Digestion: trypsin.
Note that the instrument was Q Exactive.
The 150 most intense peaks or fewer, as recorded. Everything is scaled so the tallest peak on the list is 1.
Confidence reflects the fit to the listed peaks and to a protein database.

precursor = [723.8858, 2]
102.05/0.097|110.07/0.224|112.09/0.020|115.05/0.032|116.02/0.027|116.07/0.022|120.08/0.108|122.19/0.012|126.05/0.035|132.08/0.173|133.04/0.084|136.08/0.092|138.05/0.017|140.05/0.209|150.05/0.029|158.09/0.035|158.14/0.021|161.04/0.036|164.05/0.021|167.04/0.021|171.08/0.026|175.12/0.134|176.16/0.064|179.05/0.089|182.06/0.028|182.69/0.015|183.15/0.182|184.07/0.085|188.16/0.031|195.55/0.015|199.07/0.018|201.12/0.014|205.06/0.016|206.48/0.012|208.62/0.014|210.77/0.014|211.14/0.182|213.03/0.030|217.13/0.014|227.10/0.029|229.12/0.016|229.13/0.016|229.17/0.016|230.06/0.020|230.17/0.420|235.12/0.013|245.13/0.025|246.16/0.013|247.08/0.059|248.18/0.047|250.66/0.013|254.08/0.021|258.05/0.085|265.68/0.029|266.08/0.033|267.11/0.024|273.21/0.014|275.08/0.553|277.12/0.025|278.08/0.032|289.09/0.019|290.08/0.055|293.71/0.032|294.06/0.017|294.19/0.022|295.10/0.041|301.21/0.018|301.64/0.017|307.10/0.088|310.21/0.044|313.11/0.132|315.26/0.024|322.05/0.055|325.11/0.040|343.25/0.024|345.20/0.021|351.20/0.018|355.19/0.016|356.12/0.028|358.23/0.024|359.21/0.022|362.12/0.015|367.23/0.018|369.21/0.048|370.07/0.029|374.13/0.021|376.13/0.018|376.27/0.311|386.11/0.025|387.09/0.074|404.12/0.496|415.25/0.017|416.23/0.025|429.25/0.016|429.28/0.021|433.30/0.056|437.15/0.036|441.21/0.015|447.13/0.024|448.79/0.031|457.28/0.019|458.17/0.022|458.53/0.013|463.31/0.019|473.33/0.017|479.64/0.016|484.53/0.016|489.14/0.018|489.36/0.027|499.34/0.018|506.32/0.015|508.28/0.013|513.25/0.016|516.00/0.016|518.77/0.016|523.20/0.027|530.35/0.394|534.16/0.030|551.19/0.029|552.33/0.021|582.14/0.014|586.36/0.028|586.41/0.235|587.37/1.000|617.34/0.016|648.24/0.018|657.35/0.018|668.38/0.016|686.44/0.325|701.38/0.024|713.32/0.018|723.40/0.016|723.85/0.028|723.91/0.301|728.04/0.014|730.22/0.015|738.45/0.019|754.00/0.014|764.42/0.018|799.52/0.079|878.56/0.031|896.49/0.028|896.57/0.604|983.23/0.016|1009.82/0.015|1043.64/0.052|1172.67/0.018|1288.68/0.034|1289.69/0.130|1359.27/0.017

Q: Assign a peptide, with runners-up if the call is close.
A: NC[Carbamidomethyl]EFPLVGPGK[TMT6plex]
ID confidence: 0.99
Not ruled out: nothing close

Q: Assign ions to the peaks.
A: imm. E at 102.05; imm. F at 120.08; imm. C(cam) at 133.04; internal PL-CO at 183.15; internal PL at 211.14; internal FP-CO at 217.13; intact tag at 230.17; internal FP at 245.13; a2 at 247.08; b2-NH3 at 258.05; b2 at 275.08; internal EF at 277.12; internal C[Carbamidomethyl]E at 290.08; internal PLV at 310.21; internal PLVG at 367.23; a3 at 376.13; y1 at 376.27; b3-H2O at 386.11; b3-NH3 at 387.09; b3 at 404.12; y2 at 433.30; internal C[Carbamidomethyl]EF at 437.15; y7++ at 448.79; internal FPLV at 457.28; a4 at 523.20; y3 at 530.35; b4-NH3 at 534.16; b4 at 551.19; y4 at 587.37; b5 at 648.24; y5 at 686.44; y6 at 799.52; y7 at 896.57; y8 at 1043.64; y9 at 1172.67

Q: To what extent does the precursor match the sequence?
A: Taking 723.8843 as the calculated m/z, the error equals +2.1 ppm.

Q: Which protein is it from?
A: Perl (perl, A0A0F6QLW1), residues 2436 to 2446; number of other genes with the same peptide: 2.

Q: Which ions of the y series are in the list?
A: y1, y2, y3, y4, y5, y6, y7, y8 and y9.

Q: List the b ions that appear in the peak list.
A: b2, b3, b4 and b5.